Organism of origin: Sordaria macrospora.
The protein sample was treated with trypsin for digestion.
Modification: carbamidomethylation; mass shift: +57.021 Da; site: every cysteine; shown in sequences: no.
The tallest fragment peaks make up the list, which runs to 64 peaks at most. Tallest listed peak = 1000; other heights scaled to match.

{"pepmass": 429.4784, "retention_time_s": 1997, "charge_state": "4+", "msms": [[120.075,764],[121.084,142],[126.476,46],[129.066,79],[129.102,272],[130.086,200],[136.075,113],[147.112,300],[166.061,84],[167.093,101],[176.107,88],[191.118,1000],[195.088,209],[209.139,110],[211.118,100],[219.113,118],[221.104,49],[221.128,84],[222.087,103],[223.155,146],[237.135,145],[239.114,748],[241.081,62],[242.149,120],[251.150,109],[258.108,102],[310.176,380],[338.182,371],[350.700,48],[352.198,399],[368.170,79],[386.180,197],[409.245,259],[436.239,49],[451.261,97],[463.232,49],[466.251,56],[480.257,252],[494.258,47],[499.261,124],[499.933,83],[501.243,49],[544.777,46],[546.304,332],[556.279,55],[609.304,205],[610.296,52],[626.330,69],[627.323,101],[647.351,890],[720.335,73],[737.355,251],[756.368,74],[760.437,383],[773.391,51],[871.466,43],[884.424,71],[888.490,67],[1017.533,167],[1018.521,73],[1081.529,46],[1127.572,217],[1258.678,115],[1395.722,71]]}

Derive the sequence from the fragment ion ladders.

Taking the precursor at m/z 429.4784 with its charge of 4+, we get a neutral mass of 1713.884 Da.

y-ion ladder, read starting at the C-terminus, from H2O plus a proton (19.018):
y1 147.112: +128.094 = K
y2 310.176: +163.064 = Y
y3 409.245: +99.069 = V
y4 546.304: +137.059 = H
y5 647.351: +101.047 = T
y6 760.437: +113.086 = L/I
y7 888.490: +128.053 = Q
y8 1017.533: +129.043 = E
y10 1258.678: +241.145 = perhaps L/I + Q (order unknown)
y11 1395.722: +137.044 = H
The whole peptide (MH+) lies 319.17 above the last y ion, matching perhaps R + Y (order unknown)

The steps fix <319.17>H<241.145>EQLTHVYK, where a mass stands for residues that they leave open. L = Leu or Ile.

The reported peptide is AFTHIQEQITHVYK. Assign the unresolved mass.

Gap 319.17 -> AFT (319.153)
Gap 241.145 -> IQ (241.143)
Peptide mass: 1713.884 Da (calculated).

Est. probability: 99%
What each peak is:
mz,ion
129.10,y_1-H2O
130.09,y_1-NH3
136.08,immonium Y
147.11,y_1
191.12,a_2
209.14,int. HV-CO
211.12,int. TH-CO
219.11,b_2
221.10,int. TH-H2O
223.16,int. HI-CO
237.14,int. HV
239.11,int. TH
242.15,int. IQ
251.15,int. HI
258.11,int. QE
310.18,y_2
338.18,int. THV
352.20,int. THI
368.17,int. FTH-H2O
386.18,int. FTH
409.25,y_3
436.24,y_7-NH3^2
480.26,int. THIQ
501.24,int. THVY
546.30,y_4
647.35,y_5
760.44,y_6
871.47,y_7-NH3
888.49,y_7
1017.53,y_8
1127.57,y_9-H2O
1258.68,y_10
1395.72,y_11